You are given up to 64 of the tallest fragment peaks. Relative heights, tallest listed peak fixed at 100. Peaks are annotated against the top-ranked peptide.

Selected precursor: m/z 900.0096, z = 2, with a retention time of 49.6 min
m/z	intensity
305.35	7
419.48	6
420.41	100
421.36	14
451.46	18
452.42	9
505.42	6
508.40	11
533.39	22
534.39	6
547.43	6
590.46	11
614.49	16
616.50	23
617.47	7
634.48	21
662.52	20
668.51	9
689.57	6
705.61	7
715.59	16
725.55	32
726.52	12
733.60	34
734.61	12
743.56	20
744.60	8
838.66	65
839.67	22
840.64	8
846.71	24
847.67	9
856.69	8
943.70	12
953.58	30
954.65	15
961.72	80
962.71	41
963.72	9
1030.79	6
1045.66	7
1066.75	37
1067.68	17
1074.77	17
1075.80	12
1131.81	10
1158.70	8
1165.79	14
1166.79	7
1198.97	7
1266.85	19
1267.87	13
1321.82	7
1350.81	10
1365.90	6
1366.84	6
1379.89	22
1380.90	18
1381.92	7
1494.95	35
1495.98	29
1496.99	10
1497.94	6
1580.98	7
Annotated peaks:
m/z 451.46: y1 +K[+304.2054]
m/z 508.40: y2 +G
m/z 668.51: y3 +C[+57.0215]
m/z 725.55: y4 +G
m/z 838.66: y5 +L
m/z 953.58: y6 +D
m/z 1066.75: y7 +L
m/z 1165.79: y8 +V
m/z 1266.85: y9 +T
m/z 1379.89: y10 +I
m/z 420.41: b1 +[+304.2054]-D
m/z 533.39: b2 +I
m/z 634.48: b3 +T
m/z 733.60: b4 +V
m/z 846.71: b5 +L
m/z 961.72: b6 +D
m/z 1074.77: b7 +L
m/z 1131.81: b8 +G
m/z 616.50: b3-H2O
m/z 715.59: b4-H2O
m/z 943.70: b6-H2O
m/z 505.42: a2
m/z 705.61: a4
m/z 421.36: b1 isotope
m/z 534.39: b2 isotope
m/z 726.52: y4 isotope
m/z 734.61: b4 isotope
m/z 839.67: y5 isotope
m/z 847.67: b5 isotope
m/z 954.65: y6 isotope
m/z 962.71: b6 isotope
m/z 1067.68: y7 isotope
m/z 1075.80: b7 isotope
m/z 1166.79: y8 isotope
m/z 1267.87: y9 isotope
m/z 1380.90: y10 isotope
Shortlist:
1. [+304.2054]-DITVLDLGC[+57.0215]GK[+304.2054] (confidence 0.99)
Modifications: an iTRAQ 8-plex tag on the N-terminus, carbamidomethylation on C9 and an iTRAQ 8-plex tag on K11 | Monoisotopic mass: 1798.0120 Da | Error: -4.1 ppm | Matched intensity: 74% | Protein match: mRNA cap guanine-N(7) methyltransferase (Rnmt, Q5U2U7) | Location: 183-193 | Precursor neutral mass: 1798.005 Da

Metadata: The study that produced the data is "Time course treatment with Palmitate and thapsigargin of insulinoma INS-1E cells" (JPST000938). Species sampled: Rattus rattus. Conditions of this sample: material: INS-1E insulinoma cells; strain: INS-1E. Protein digestion was performed with trypsin. Acquired on LTQ Orbitrap Velos with CID. Fragment masses are of low resolution, good to about 0.5 m/z.